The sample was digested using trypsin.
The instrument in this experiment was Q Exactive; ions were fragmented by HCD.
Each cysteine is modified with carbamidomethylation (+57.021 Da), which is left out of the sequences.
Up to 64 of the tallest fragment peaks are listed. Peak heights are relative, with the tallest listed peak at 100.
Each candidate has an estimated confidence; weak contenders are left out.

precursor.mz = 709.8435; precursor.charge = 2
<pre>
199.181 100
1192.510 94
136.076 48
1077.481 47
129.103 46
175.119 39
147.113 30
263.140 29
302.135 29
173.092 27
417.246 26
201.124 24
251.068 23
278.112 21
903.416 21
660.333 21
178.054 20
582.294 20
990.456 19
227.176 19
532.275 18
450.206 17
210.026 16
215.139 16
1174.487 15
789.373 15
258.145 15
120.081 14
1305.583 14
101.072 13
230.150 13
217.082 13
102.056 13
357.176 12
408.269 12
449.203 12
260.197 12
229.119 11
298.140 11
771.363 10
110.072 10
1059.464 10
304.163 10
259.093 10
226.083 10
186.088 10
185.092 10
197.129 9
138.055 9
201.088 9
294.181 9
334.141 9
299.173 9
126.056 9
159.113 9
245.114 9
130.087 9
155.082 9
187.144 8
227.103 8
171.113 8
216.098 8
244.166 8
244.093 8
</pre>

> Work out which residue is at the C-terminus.
That is arginine (R).

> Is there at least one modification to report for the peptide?
Yes. Reportable: deamidation on N3.

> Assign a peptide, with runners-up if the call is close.
  ILN[+0.9840]SSNEQDLER [99%]

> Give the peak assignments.
a2 = 199.181, y10 = 1192.510, y9 = 1077.481, y1 = 175.119, y3 = 417.246, int LN[+0.9840]-CO = 201.124, y7 = 903.416, y5 = 660.333, y8 = 990.456, b2 = 227.176, y4 = 532.275, y6 = 789.373, y11 = 1305.583, Q immonium = 101.072, E immonium = 102.056, int QDL = 357.176, int LN[+0.9840] = 229.119, y6-H2O = 771.363, y9-H2O = 1059.464, y2 = 304.163, int NE-H2O = 226.083, int NE-CO = 216.098, int NE = 244.093

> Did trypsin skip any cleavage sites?
Zero missed sites.

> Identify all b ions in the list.
b2.

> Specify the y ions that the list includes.
y1, y2, y3, y4, y5, y6, y7, y8, y9, y10 and y11.

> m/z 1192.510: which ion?
That peak, m/z 1192.510, is y10: the last 10 residues (NSSNEQDLER), charge 1+.